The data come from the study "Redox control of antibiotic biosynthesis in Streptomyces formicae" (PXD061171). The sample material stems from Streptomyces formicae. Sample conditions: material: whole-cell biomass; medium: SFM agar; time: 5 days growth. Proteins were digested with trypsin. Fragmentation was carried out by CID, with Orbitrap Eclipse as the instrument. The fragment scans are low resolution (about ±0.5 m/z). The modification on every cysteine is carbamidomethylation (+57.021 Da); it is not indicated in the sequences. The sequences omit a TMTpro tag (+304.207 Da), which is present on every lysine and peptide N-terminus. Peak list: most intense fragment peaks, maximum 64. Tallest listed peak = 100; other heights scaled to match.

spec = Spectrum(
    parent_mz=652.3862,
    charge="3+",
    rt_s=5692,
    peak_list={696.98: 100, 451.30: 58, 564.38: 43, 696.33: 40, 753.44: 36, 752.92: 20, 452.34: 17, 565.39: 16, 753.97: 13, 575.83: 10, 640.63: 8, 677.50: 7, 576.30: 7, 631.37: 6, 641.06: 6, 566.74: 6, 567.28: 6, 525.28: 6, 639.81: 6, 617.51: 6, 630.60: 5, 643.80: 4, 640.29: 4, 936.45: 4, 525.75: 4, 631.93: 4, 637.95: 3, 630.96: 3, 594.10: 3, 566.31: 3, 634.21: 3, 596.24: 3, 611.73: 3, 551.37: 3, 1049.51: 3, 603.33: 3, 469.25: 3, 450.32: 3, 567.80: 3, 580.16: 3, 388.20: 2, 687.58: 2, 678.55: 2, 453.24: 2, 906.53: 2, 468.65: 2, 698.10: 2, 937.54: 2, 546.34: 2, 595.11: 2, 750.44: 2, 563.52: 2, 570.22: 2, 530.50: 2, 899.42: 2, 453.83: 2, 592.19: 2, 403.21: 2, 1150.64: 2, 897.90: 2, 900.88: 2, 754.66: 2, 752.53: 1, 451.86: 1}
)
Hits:
1. TGMGVGELTQLLK (0.99)
Mods: only the fixed ones; Chemical formula: C74[13C]14H153N17[15N]4O25S; Precursor mass error: -2.6 ppm; Bond coverage: 7 of 12; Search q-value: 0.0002; Residues whose order the peaks leave open: T1-V5, G6-E7
Interpreted peaks: 451.30 y1, 525.28 b8^2, 546.34 y2-H2O, 564.38 y2, 565.39 y2 isotope, 575.83 b9^2, 603.33 y8^2, 677.50 y3, 678.55 y3 isotope, 696.33 b11^2, 752.92 b12^2, 906.53 y5, 936.45 b7, 937.54 b7 isotope, 1049.51 b8, 1150.64 b9